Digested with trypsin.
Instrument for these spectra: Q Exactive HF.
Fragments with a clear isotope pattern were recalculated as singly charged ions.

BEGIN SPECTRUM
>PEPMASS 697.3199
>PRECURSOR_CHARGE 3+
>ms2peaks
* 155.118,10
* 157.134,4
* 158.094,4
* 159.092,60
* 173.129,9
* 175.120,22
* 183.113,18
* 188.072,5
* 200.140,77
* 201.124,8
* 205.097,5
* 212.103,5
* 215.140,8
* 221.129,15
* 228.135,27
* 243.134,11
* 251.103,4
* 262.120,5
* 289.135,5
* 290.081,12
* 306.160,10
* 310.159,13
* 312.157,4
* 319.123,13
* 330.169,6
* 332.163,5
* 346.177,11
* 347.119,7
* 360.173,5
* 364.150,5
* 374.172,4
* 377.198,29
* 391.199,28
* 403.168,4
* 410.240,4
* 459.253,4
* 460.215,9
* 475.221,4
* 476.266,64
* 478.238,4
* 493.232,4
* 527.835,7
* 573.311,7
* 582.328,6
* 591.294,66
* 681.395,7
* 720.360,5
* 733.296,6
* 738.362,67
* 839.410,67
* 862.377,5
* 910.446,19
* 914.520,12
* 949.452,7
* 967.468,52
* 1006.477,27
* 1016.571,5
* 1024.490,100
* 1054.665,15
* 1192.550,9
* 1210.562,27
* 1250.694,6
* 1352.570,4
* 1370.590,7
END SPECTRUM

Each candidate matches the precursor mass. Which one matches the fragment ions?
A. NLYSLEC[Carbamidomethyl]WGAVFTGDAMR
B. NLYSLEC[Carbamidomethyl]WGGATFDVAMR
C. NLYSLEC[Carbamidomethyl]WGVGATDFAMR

B fits best. Matches among the b and y ions: 11 for A, 15 for B and 11 for C.

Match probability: 0.99
Peak annotations:
y1: 175.120
y2: 306.160
y3: 377.198
y4: 476.266
y5: 591.294
y6: 738.362
y7: 839.410
y8: 910.446
y9: 967.468
y10: 1024.490
y11: 1210.562
y12: 1370.590
b2: 228.135
b3: 391.199
b6: 720.360
y1-17: 158.094
y2-17: 289.135
y3-17: 360.173
y9-18: 949.452
y10-18: 1006.477
y11-18: 1192.550
b3-17: 374.172
b7-18: 862.377
a2: 200.140
int SL-28: 173.129
int SL-18: 183.113
int SL: 201.124
int LE-28: 215.140
int LE: 243.134
int YS: 251.103
int EC[Carbamidomethyl]: 290.081
int SLE-18: 312.157
int C[Carbamidomethyl]W-28: 319.123
int SLE: 330.169
int C[Carbamidomethyl]W: 347.119
int TFD: 364.150
int LEC[Carbamidomethyl]: 403.168
int YSLE: 493.232
Imm-W: 159.092